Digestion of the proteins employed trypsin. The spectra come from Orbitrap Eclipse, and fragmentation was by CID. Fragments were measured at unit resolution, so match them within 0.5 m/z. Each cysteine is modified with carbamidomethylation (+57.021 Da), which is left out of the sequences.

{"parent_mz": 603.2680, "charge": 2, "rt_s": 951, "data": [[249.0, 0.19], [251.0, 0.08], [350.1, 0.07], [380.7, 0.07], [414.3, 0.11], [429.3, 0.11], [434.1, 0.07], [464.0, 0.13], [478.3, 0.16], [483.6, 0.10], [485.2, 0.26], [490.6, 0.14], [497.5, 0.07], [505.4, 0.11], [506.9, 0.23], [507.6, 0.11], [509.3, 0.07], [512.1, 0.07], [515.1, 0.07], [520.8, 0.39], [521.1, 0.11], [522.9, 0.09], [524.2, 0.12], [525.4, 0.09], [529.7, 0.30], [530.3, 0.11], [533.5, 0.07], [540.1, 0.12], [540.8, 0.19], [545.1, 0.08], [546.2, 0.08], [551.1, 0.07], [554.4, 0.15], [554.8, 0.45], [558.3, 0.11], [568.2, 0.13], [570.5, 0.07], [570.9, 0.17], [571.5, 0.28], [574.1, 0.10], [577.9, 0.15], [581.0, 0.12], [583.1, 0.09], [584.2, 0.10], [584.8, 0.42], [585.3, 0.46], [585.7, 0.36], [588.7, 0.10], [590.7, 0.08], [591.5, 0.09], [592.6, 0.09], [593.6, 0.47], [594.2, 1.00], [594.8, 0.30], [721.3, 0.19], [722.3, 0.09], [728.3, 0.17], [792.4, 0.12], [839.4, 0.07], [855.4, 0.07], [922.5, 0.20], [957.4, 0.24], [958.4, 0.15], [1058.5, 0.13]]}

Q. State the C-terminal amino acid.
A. That is glutamate (E).

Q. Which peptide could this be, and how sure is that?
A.
1. QADVADQQTTE [secure]

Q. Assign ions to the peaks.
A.
y2 249.0
y3 350.1
b4 414.3
y4 478.3
b5 485.2
precursor-H2O²⁺ 594.2
y6 721.3
y6 M+1 722.3
b7 728.3
y7 792.4
b8-NH3 839.4
b9 957.4
b9 M+1 958.4
b10 1058.5

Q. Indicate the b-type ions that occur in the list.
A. b4, b5, b7, b9 and b10.

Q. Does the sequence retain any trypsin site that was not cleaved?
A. No, none.